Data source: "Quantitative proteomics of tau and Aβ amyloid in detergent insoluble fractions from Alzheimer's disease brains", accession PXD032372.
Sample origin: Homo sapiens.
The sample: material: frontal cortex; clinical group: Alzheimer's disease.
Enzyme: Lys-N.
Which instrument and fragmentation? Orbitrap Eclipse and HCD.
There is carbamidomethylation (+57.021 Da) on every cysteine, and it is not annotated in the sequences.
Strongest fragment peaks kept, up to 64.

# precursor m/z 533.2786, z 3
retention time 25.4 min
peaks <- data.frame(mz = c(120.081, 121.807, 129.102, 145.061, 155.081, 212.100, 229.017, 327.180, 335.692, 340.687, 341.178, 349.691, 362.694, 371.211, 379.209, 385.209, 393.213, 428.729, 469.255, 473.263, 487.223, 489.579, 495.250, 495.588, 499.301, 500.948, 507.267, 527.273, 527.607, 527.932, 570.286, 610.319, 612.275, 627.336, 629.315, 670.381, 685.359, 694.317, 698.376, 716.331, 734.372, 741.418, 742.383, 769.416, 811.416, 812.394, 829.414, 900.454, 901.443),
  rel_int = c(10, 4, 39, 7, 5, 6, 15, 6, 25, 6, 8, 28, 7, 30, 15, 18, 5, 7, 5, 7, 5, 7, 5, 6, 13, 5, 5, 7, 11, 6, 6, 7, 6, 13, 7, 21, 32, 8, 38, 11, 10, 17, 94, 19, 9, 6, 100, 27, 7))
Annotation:
499.301 → y4
685.359 → y6 +GE
742.383 → y7 +G
829.414 → y8 +S
900.454 → y9 +A
473.263 → b4
627.336 → b6 +PG
698.376 → b7 +A
349.691 → b7 2+
769.416 → b8 +A
385.209 → b8 2+
428.729 → b9 2+ +S
362.694 → y7-H2O 2+
811.416 → y8-H2O
812.394 → y8-NH3
610.319 → b6-NH3
340.687 → b7-H2O 2+
341.178 → b7-NH3 2+
670.381 → a7
741.418 → a8
527.273 → p-H2O 3+
527.607 → p-NH3 3+
145.061 → int. SG
155.081 → int. GP
212.100 → int. PN
Shortlist:
* KRMGPGAASGGERPNL	probable, 90%
Modifications: none; Formula: C65H112N24O21S; Mass error: -0.9 ppm; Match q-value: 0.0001; Species: Homo sapiens; Residues whose order the peaks leave open: K1-G4, P5-G6, G11-E12, R13-L16